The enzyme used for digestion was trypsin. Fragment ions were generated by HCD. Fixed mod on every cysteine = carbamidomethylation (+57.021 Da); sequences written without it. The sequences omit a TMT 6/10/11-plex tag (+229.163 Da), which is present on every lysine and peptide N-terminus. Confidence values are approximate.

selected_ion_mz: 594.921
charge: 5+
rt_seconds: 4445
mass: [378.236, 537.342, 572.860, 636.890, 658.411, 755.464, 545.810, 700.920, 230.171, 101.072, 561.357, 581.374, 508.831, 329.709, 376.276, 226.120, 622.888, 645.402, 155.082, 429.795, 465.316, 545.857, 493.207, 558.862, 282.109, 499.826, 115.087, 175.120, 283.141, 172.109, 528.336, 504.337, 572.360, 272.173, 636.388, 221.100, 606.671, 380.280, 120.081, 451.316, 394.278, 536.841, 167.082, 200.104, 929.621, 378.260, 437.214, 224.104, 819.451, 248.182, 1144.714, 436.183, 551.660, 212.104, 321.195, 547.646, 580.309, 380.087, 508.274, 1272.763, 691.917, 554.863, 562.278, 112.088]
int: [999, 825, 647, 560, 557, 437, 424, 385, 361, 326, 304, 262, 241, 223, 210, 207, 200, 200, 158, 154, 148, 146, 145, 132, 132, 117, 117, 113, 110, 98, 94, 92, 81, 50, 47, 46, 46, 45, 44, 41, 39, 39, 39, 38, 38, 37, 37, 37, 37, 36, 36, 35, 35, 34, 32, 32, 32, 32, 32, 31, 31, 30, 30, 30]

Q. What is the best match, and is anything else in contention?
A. KSLAASGAQQPDS[Phospho]PGGPQPPGQK
Confidence in the match: 99%
Alternative assignments: none

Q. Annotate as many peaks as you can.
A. y1 (376.276), y2 (504.337), y3 (561.357), y4 (658.411), y4^2 (329.709), y5 (755.464), y5^2 (378.236), b3^2 (394.278), b4^2 (429.795), b5 (929.621), b5^2 (465.316), b6^2 (508.831), b7^2 (537.342), b8 (1144.714), b8^2 (572.860), b9 (1272.763), b9^2 (636.890), b10^2 (700.920), y4-NH3^2 (321.195), b6-H2O^2 (499.826), b7-H2O^2 (528.336), b10-H2O^2 (691.917), internal-PG (155.082), internal-AQ-CO (172.109), internal-AQ (200.104), internal-PGG (212.104), internal-QP (226.120), internal-GPQ (283.141), internal-PDS[Phospho] (380.087), internal-PGGPQ (437.214), Q immonium (101.072), intact tag (230.171)

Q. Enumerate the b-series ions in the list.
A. b3, b4, b5, b6, b7, b8, b9 and b10.